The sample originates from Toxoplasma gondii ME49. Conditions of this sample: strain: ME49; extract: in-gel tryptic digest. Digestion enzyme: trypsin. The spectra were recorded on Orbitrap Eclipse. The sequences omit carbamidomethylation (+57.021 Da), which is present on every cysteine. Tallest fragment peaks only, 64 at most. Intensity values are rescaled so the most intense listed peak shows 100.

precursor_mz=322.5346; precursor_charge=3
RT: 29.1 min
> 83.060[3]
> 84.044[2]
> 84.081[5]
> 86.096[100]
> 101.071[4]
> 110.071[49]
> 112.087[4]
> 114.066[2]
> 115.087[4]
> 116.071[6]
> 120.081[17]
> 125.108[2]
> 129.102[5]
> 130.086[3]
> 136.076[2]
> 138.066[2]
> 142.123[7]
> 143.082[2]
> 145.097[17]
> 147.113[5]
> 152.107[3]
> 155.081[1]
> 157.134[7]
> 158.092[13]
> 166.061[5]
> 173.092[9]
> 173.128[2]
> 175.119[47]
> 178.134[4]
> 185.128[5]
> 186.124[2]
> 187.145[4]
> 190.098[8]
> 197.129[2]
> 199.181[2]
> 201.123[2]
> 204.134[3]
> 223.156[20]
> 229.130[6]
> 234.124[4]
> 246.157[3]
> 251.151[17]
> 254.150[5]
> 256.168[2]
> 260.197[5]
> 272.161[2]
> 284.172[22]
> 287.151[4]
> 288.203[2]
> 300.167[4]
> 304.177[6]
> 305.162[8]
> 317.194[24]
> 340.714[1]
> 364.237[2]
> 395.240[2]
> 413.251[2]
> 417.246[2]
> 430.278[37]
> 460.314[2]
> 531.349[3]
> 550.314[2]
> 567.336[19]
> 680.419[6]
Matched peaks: 175.119 y1+ +R; 246.157 y2+ +A; 317.194 y3+ +A; 430.278 y4+ +I; 567.336 y5+ +H; 284.172 y5++; 680.419 y6+ +L; 340.714 y6++; 158.092 y1-NH3+; 229.130 y2-NH3+; 300.167 y3-NH3+; 413.251 y4-NH3+; 550.314 y5-NH3+; 197.129 b2-H2O+; 187.145 a2+; 115.087 int AA-CO; 143.082 int AA; 145.097 int TA-CO; 155.081 int TA-H2O; 157.134 int AL-CO; 173.092 int TA; 185.128 int AL; 223.156 int LH-CO; 251.151 int LH; 256.168 int IAA; 364.237 int LHI; 86.096 L/I immonium; 110.071 H immonium; 112.087 R-NH3 immonium
First choice: LTALHIAAR
ID confidence: secure
Modifications: none; Formula: C43H76N14O11; Monoisotopic mass: 964.5818 Da; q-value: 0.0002; Organism: Toxoplasma gondii; Neutral mass: 964.582 Da; Order not fixed by the main ion series: L1-A3